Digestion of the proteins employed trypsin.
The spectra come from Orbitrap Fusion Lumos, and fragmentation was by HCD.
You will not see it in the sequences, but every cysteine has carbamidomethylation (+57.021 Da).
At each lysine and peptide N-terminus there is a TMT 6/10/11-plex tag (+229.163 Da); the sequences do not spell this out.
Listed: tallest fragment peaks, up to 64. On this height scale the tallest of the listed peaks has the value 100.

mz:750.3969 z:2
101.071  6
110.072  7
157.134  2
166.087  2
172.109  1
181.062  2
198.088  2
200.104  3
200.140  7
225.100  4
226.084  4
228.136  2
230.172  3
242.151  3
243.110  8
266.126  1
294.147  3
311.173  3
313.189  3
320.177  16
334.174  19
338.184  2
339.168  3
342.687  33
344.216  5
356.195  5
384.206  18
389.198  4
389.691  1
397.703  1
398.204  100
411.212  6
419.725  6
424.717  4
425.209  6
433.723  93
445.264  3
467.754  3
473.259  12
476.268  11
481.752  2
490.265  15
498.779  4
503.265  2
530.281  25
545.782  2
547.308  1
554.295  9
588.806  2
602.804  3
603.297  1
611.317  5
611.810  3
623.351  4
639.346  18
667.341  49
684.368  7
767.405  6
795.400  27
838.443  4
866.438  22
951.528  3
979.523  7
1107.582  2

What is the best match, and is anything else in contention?
NEGHQAIQNIF
Conf.: 99%

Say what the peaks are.
398.204 is b5^2+, 433.723 is b6^2+, 667.341 is b4, 795.400 is b5, 530.281 is b3, 866.438 is b6, 639.346 is a4, 490.265 is b7^2+, 473.259 is b2, 554.295 is b8^2+, 243.110 is internal-QN, 979.523 is b7, 200.140 is internal-NI-CO, 110.072 is immonium H, 425.209 is b6-NH3^2+, 767.405 is a5, 101.071 is immonium Q, 611.317 is b9^2+, 356.195 is internal-IQN, 344.216 is b1, 389.198 is b5-H2O^2+, 424.717 is b6-H2O^2+, 838.443 is a6, 445.264 is a2, 951.528 is a7, 242.151 is internal-IQ, 602.804 is b9-NH3^2+, 230.172 is intact tag, 200.104 is internal-QA, 313.189 is internal-QAI, 545.782 is b8-NH3^2+, 481.752 is b7-NH3^2+, 228.136 is internal-NI, 166.087 is y1, 1107.582 is b8, 503.265 is y4-H2O, 172.109 is internal-QA-CO, 389.691 is b5-NH3^2+, 266.126 is internal-HQ

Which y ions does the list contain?
y1.

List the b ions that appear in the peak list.
b1, b2, b3, b4, b5, b6, b7, b8 and b9.

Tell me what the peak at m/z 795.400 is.
The ion b5 gives the peak at m/z 795.400; it corresponds to the first 5 residues (NEGHQ), charge 1+.

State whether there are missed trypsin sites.
Count: 0.